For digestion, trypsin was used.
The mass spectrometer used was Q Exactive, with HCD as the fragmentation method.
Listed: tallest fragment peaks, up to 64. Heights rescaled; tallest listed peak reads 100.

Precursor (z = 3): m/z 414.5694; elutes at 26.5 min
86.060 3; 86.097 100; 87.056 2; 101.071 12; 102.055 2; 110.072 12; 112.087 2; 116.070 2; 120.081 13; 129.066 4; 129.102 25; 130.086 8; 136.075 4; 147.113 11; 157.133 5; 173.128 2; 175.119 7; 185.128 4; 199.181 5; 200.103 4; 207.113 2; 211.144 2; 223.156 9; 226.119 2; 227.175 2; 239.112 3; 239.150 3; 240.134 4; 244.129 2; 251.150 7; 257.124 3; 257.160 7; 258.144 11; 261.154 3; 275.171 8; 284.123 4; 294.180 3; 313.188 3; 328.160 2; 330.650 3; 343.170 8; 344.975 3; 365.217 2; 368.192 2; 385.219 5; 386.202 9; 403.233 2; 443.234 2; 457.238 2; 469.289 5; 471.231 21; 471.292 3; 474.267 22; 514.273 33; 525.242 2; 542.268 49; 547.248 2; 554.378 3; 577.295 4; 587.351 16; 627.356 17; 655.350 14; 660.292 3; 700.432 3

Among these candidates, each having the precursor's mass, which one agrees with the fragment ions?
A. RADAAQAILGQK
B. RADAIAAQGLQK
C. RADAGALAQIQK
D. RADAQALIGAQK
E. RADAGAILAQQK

Option E. Ion matches (b and y): 3 for A, 3 for B, 9 for C, 6 for D and 11 for E.

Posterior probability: 99%
Assignments:
imm. L/I: 86.097
imm. Q: 101.071
imm. R-NH3: 112.087
internal-AG: 129.066
y1-H2O: 129.102
y1-NH3: 130.086
y1: 147.113
internal-AI-CO: 157.133
internal-AI: 185.128
internal-IL-CO: 199.181
internal-AQ: 200.103
internal-IL: 227.175
internal-QQ: 257.124
y2-H2O: 257.160
y2-NH3: 258.144
y2: 275.171
y5++: 294.180
internal-LAQ: 313.188
internal-AQQ: 328.160
b3: 343.170
y3-H2O: 385.219
y3-NH3: 386.202
y3: 403.233
a5: 443.234
y4-NH3: 457.238
b5: 471.231
y4: 474.267
a6: 514.273
b6-NH3: 525.242
b6: 542.268
y5: 587.351
a7: 627.356
b7: 655.350
y6: 700.432